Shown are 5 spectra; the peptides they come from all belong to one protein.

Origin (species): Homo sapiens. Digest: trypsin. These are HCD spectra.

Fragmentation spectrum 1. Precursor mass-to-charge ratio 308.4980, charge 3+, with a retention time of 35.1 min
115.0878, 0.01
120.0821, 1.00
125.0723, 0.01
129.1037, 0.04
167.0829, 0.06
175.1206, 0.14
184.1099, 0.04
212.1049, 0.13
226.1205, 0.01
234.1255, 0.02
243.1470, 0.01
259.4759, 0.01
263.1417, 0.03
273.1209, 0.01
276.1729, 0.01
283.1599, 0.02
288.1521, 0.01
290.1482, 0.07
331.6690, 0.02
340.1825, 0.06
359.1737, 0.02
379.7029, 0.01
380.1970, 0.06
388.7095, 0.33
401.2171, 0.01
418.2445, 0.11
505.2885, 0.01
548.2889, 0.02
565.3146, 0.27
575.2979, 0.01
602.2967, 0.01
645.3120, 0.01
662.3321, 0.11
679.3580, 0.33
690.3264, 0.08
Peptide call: FPNFKDR
Confidence in the match: 0.99
Assigned peaks: Imm-F = 120.0821, y1 = 175.1206, PN-CO internal = 184.1099, PN internal = 212.1049, y6 3+ = 259.4759, y2-NH3 = 273.1209, FK internal = 276.1729, y4 2+ = 283.1599, y2 = 290.1482, y5-NH3 2+ = 331.6690, y5 2+ = 340.1825, b3 = 359.1737, y6-H2O 2+ = 379.7029, y6-NH3 2+ = 380.1970, y6 2+ = 388.7095, y3-NH3 = 401.2171, y3 = 418.2445, y4-NH3 = 548.2889, y4 = 565.3146, PNFKD internal = 602.2967, y5-NH3 = 662.3321, y5 = 679.3580

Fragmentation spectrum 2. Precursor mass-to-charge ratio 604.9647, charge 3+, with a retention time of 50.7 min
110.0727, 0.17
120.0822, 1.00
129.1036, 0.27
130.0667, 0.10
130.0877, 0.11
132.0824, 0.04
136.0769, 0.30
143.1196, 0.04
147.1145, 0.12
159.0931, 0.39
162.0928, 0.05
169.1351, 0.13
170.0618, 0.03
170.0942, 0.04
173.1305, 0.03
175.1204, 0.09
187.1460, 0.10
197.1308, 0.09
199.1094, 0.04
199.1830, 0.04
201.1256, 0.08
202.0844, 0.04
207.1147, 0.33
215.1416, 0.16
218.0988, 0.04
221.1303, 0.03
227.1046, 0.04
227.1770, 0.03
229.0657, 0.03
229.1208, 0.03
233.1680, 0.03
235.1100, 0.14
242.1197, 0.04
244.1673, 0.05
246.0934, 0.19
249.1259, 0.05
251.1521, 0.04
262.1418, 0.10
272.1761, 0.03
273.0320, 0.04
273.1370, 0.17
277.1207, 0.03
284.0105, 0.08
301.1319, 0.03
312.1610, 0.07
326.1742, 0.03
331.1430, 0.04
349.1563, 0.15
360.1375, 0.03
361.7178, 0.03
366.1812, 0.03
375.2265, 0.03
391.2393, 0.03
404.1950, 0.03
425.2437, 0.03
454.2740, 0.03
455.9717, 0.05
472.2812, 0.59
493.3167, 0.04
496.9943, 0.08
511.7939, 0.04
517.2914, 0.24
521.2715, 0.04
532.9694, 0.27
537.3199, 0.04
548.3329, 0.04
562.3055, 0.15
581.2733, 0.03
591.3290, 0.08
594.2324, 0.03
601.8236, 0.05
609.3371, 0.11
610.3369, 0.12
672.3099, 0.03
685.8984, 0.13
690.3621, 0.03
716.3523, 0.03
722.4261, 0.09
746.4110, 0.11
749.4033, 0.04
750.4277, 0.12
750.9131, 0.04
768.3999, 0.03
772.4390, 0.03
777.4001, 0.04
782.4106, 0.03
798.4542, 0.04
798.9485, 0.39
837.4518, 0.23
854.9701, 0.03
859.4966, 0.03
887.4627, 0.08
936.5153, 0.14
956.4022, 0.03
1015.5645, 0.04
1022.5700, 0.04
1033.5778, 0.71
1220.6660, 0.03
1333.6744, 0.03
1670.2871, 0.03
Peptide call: FSNMNWPVDIHPLN[Deamidated]K
Confidence in the match: 0.99
Assigned peaks: Imm-H = 110.0727, Imm-F = 120.0822, y1-H2O = 129.1036, y1-NH3 = 130.0877, y1 = 147.1145, Imm-W = 159.0931, PV-CO internal = 169.1351, PV internal = 197.1308, DI-CO internal = 201.1256, SN internal = 202.0844, a2 = 207.1147, NM-CO internal = 218.0988, DI internal = 229.1208, b2 = 235.1100, NM internal = 246.0934, IH internal = 251.1521, y2 = 262.1418, NW-CO internal = 273.1370, NW internal = 301.1319, PLN[Deamidated] internal = 326.1742, b3-H2O = 331.1430, b3 = 349.1563, NMN internal = 360.1375, y6 2+ = 361.7178, DIH internal = 366.1812, y3 = 375.2265, PVDI internal = 425.2437, y4 = 472.2812, y9 2+ = 517.2914, PVDIH internal = 562.3055, b5 = 594.2324, y10-NH3 2+ = 601.8236, y5 = 609.3371, y10 2+ = 610.3369, y6 = 722.4261, y7 = 837.4518, y8 = 936.5153, y9-H2O = 1015.5645, y9 = 1033.5778

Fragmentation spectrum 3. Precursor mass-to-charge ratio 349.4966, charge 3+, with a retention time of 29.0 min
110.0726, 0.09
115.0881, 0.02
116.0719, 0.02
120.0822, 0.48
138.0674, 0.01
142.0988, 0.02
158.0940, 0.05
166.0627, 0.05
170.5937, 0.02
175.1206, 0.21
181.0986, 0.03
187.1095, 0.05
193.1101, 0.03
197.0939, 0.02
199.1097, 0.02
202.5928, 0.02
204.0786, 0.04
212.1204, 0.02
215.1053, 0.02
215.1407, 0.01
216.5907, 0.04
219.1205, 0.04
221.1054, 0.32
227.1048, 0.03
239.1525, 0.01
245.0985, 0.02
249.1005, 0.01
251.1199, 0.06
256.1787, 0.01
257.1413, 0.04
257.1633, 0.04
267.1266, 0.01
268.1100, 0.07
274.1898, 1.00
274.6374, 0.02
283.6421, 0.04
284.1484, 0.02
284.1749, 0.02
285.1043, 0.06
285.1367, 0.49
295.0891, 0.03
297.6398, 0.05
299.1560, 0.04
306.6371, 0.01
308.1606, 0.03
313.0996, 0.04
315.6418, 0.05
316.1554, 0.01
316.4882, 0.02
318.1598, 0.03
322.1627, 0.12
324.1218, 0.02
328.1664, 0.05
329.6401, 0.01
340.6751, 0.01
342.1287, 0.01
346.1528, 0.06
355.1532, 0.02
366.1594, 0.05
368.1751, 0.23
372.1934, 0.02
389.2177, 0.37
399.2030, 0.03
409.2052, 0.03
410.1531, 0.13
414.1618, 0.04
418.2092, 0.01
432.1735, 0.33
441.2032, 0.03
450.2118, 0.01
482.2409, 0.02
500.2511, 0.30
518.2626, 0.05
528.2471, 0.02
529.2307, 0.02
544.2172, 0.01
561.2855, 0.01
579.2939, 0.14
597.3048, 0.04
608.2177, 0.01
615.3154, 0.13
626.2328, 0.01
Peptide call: FHM[Oxidation]PEDVR
Confidence in the match: 0.99
Assigned peaks: Imm-H = 110.0726, Imm-F = 120.0822, y1-NH3 = 158.0940, y1 = 175.1206, DV-CO internal = 187.1095, PE-CO internal = 199.1097, DV internal = 215.1053, b3 2+ = 216.5907, PE internal = 227.1048, M[Oxidation]P internal = 245.0985, y4-NH3 2+ = 251.1199, y2-H2O = 256.1787, a2 = 257.1413, y2-NH3 = 257.1633, b2-H2O = 267.1266, y2 = 274.1898, HM[Oxidation] internal = 285.1043, b2 = 285.1367, y5-H2O 2+ = 299.1560, y5 2+ = 308.1606, parent-CH4SO 3+ = 328.1664, b5 2+ = 329.6401, b3-CH4SO = 368.1751, y3-NH3 = 372.1934, y3 = 389.2177, b3-H2O = 414.1618, y7-CH4SO 2+ = 418.2092, b3 = 432.1735, y7-H2O 2+ = 441.2032, y7 2+ = 450.2118, y4-H2O = 500.2511, y4 = 518.2626, b4 = 529.2307, y5-H2O = 597.3048, y5 = 615.3154

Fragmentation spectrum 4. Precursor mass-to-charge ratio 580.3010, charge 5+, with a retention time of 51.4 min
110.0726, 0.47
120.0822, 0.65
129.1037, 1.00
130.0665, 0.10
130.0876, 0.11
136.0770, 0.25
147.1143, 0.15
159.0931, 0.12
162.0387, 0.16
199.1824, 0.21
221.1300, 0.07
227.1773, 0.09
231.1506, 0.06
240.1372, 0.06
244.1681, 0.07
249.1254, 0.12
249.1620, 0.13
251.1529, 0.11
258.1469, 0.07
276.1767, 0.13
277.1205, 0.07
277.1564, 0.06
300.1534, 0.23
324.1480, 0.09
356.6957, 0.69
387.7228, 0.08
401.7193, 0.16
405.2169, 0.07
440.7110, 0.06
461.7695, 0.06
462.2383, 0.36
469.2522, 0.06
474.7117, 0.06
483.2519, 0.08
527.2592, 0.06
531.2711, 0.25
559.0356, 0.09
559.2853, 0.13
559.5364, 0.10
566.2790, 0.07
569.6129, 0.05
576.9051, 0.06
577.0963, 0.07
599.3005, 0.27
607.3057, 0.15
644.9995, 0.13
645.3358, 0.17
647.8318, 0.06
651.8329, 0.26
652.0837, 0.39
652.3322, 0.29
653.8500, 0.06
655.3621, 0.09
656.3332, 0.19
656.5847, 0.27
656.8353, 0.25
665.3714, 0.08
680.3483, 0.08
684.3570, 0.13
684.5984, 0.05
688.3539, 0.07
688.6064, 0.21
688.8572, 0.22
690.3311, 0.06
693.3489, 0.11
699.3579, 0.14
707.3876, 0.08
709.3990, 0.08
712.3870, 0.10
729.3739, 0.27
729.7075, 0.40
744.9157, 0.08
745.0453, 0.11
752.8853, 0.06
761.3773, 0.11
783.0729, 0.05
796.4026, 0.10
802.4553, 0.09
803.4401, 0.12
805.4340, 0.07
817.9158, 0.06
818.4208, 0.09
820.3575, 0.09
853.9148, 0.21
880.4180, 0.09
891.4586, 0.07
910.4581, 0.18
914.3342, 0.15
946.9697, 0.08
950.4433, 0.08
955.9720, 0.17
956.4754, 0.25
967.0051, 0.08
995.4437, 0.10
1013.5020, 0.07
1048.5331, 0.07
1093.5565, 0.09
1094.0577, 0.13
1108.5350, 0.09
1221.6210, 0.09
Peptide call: FKEFIHYLLDSHRPVGMDIHWEK
Confidence in the match: 0.99
Assigned peaks: Imm-H = 110.0726, Imm-F = 120.0822, y1-H2O = 129.1037, y1-NH3 = 130.0876, Imm-Y = 136.0770, y1 = 147.1143, Imm-W = 159.0931, LL-CO internal = 199.1824, LL internal = 227.1773, EF-CO internal = 249.1254, YL-CO internal = 249.1620, IH internal = 251.1529, y2-H2O = 258.1469, b2 = 276.1767, EF internal = 277.1205, YL internal = 277.1564, y4 2+ = 300.1534, HW internal = 324.1480, y5 2+ = 356.6957, b6 2+ = 401.7193, b3 = 405.2169, y3 = 462.2383, b7 2+ = 483.2519, y13 3+ = 531.2711, IHWE internal = 566.2790, y14 3+ = 569.6129, y4 = 599.3005, y15 3+ = 607.3057, y16 3+ = 644.9995, b10-NH3 2+ = 645.3358, b10 2+ = 653.8500, b5 = 665.3714, y11 2+ = 684.3570, b11-NH3 2+ = 688.8572, y17 3+ = 699.3579, y5 = 712.3870, b18 3+ = 729.3739, b18 3+ isotope = 729.7075, y18 3+ = 745.0453, y12 2+ = 752.8853, y13 2+ = 796.4026, y14 2+ = 853.9148, y15 2+ = 910.4581, y16 2+ = 967.0051, y17 2+ = 1048.5331, b18 2+ = 1093.5565, b18 2+ isotope = 1094.0577

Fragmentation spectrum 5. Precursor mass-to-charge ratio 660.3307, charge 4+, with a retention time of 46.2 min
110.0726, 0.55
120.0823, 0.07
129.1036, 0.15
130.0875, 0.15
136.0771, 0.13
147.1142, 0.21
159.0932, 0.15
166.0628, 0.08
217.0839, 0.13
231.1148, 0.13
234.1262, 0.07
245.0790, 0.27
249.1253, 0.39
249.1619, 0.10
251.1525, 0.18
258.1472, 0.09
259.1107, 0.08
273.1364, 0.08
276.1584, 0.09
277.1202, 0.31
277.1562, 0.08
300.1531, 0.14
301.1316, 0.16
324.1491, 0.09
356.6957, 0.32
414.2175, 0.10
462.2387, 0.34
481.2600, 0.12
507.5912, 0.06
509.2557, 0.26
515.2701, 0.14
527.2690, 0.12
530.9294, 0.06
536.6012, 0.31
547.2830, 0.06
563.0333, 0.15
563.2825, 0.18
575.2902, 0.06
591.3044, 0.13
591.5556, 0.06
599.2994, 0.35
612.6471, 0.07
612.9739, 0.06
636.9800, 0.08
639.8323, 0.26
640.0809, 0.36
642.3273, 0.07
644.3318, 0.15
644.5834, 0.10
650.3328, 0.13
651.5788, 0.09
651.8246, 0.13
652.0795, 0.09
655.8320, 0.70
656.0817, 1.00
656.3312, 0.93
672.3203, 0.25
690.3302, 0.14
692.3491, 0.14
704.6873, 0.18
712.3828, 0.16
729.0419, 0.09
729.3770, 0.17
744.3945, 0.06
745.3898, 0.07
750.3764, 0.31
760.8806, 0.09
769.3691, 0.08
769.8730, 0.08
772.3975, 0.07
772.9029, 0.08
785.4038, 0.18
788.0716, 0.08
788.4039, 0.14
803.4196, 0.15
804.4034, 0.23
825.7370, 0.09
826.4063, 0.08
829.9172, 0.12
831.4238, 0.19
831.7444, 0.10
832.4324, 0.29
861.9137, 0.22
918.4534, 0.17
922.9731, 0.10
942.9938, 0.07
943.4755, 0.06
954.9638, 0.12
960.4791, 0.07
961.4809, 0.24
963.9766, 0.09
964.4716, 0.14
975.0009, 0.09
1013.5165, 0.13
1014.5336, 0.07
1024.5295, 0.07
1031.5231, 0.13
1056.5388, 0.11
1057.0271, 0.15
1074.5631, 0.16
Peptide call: EFIHYLLDSHRPVGM[Oxidation]DIHWEK
Confidence in the match: 0.99
Assigned peaks: Imm-H = 110.0726, Imm-F = 120.0823, y1-H2O = 129.1036, y1-NH3 = 130.0875, Imm-Y = 136.0771, y1 = 147.1142, Imm-W = 159.0932, a2 = 249.1253, YL-CO internal = 249.1619, IH internal = 251.1525, y2-H2O = 258.1472, b2-H2O = 259.1107, HY-CO internal = 273.1364, y2 = 276.1584, b2 = 277.1202, YL internal = 277.1562, y4 2+ = 300.1531, HY internal = 301.1316, HW internal = 324.1491, y5 2+ = 356.6957, IHY internal = 414.2175, y3 = 462.2387, y12 3+ = 507.5912, b4-H2O = 509.2557, b4 = 527.2690, y13 3+ = 536.6012, y18 4+ = 563.0333, y18 4+ isotope = 563.2825, y19 4+ = 591.3044, y19 4+ isotope = 591.5556, y4 = 599.2994, y15 3+ = 612.6471, parent-CH4SO 4+ = 644.3318, parent-CH4SO 4+ isotope = 644.5834, y16 3+ = 650.3328, parent-H2O 4+ = 655.8320, parent-NH3 4+ = 656.0817, parent-NH3 4+ isotope = 656.3312, b5-H2O = 672.3203, b5 = 690.3302, y11 2+ = 692.3491, y17 3+ = 704.6873, y5 = 712.3828, y18 3+ = 750.3764, y12 2+ = 760.8806, y13-CH4SO 2+ = 772.3975, y13-CH4SO 2+ isotope = 772.9029, b6-H2O = 785.4038, y19 3+ = 788.0716, y19 3+ isotope = 788.4039, b6 = 803.4196, y13 2+ = 804.4034, y14-CH4SO 2+ = 829.9172, y14 2+ = 861.9137, y15 2+ = 918.4534, y16-CH4SO 2+ = 942.9938, b16-H2O 2+ = 954.9638, b16 2+ = 963.9766, b16 2+ isotope = 964.4716, y16 2+ = 975.0009, b8-H2O = 1013.5165, y17-CH4SO 2+ = 1024.5295, b8 = 1031.5231, y17 2+ = 1056.5388

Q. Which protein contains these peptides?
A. Carbohydrate sulfotransferase 9 (CHST9, Q7L1S5).

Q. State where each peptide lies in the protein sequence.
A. FHMPEDVR (84-91), FSNMNWPVDIHPLNK (146-160), FKEFIHYLLDSHRPVGMDIHWEK (330-352), EFIHYLLDSHRPVGMDIHWEK (332-352), FPNFKDR (392-398).

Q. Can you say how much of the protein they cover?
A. 53/443 residues (12%).